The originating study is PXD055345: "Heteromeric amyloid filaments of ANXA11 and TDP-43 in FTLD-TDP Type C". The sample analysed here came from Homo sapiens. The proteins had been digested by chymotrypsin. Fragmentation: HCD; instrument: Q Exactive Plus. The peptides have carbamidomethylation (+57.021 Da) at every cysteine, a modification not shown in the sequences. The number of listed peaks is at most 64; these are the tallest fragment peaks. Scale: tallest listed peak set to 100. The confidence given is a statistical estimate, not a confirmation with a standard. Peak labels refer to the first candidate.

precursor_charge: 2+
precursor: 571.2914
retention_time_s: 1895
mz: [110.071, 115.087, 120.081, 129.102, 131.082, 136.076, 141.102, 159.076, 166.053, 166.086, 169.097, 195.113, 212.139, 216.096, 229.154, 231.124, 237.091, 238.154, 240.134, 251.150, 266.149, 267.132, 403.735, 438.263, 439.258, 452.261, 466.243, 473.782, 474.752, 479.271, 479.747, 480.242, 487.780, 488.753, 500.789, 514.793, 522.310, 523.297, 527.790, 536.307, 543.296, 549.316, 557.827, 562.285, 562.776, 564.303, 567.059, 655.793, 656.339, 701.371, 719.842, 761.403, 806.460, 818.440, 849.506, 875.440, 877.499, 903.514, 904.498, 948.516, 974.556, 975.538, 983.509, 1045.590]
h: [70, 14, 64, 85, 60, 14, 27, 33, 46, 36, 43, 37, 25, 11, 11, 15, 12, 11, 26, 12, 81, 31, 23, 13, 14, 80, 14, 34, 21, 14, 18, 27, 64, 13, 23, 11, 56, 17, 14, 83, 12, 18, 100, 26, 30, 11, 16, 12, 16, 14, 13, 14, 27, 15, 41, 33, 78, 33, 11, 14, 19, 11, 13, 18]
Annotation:
imm(F): 120.081
a2: 131.082
b2: 159.076
y1: 166.086
b3: 216.096
y2: 267.132
b10-18^2: 479.747
b10-17^2: 480.242
b10^2: 488.753
precursor-18^2: 562.285
precursor-17^2: 562.776
b8: 761.403
b9: 875.440
y9: 983.509
Possible peptides:
- SAGKRGGFNTF - secure
PTMs: none | Monoisotopic mass: 1140.5676 Da | Precursor mass error: +0.6 ppm | Share of listed intensity explained: 22% | Protein: Probable ATP-dependent RNA helicase DDX5 (DDX5, P17844) | Residues: 498-508 | Precursor neutral mass: 1140.568 Da | Order taken from the database: S1-A2, K4-F8